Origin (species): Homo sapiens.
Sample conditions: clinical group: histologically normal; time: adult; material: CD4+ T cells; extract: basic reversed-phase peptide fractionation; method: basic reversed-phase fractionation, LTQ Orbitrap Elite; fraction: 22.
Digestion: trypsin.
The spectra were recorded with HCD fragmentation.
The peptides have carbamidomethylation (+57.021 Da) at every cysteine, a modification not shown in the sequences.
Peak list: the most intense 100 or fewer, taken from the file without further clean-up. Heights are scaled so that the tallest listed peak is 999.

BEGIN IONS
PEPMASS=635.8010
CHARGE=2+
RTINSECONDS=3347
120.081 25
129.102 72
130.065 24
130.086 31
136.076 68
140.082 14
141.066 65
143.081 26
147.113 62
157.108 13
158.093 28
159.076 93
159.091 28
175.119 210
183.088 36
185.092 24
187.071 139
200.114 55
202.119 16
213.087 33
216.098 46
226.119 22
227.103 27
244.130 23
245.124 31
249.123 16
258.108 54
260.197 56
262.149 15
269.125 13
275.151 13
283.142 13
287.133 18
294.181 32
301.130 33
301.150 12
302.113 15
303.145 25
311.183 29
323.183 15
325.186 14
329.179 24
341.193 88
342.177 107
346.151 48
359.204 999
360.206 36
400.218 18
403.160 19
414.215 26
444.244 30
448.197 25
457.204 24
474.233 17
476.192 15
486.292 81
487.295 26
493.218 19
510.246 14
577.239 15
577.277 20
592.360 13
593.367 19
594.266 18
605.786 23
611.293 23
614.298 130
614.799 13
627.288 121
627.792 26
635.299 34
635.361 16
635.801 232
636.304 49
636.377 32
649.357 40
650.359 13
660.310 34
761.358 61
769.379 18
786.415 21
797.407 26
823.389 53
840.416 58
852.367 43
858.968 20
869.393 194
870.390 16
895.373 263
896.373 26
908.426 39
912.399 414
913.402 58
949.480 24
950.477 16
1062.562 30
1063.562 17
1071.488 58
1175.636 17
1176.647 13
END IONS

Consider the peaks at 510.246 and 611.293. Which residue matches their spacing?
The step is 101.047; threonine (T) has residue mass 101.048 and matches it.

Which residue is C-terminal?
Arginine (R).

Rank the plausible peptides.
(carb)-RYFTWDPSR [secure]

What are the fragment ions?
y1 at 175.119, y2 at 262.149, y3 at 359.204, y4 at 474.233, y5 at 660.310, y6 at 761.358, y7 at 908.426, y8 at 1071.488, b1 at 200.114, b3 at 510.246, b4 at 611.293, b6 at 912.399, y1-H2O at 157.108, y1-NH3 at 158.093, y2-NH3 at 245.124, y3-H2O at 341.193, y3-NH3 at 342.177, y4-NH3 at 457.204, b2-NH3 at 346.151, b3-NH3 at 493.218, b4-NH3 at 594.266, b6-NH3 at 895.373, parent-NH3 2+ at 627.288, parent 2+ at 635.801, int(PS) at 185.092, int(DP) at 213.087, int(FT) at 249.123, int(WD) at 302.113, int(TWD) at 403.160, immonium F at 120.081, immonium Y at 136.076, immonium W at 159.091, y3 M+1 at 360.206, parent-NH3 2+ M+1 at 627.792, parent 2+ M+1 at 636.304, b6-NH3 M+1 at 896.373, b6 M+1 at 913.402

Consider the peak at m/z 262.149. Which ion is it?
Ion: y2. m/z: 262.149. Corresponds to the last 2 residues (SR), charge 1+.